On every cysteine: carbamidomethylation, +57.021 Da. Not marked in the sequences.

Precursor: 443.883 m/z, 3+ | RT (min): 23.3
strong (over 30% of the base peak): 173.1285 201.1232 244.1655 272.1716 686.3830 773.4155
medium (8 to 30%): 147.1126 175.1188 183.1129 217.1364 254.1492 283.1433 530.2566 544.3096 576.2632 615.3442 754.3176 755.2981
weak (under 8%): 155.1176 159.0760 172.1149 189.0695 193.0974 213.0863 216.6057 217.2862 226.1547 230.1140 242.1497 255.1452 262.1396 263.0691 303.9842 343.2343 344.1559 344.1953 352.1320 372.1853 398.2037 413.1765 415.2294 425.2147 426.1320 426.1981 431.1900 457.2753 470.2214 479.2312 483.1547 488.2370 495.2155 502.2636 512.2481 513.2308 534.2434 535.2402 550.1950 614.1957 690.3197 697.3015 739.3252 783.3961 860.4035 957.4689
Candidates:
1) MLQPDEKPEDK, 0.90
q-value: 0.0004; Species: Bos taurus
Fragment annotation:
147.1126 → y(1)
217.1364 → a(2)
262.1396 → y(2)
470.2214 → y(4)-H2O
479.2312 → y(8)++
488.2370 → y(4)
860.4035 → y(7)
957.4689 → y(8)
Probable co-eluting peptide: ISAASNVPK, 2+, precursor 443.75. Ions: b(2) 201.1232, y(2) 244.1655, y(3) 343.2343, y(4) 457.2753, y(5) 544.3096, y(6) 615.3442, y(7) 686.3830, y(8) 773.4155

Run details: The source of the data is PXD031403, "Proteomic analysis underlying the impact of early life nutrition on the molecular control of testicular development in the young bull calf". Organism(s): Bos taurus. Holstein bull calves were fed a high or moderate plane of nutrition for the first 12 weeks of life. Testes parenchyma proteomes were compared to see how early life nutrition affects testicular development. Sample conditions: material: testes parenchyma. The digesting enzyme was trypsin. The instrument in this experiment was Q Exactive; ions were fragmented by HCD.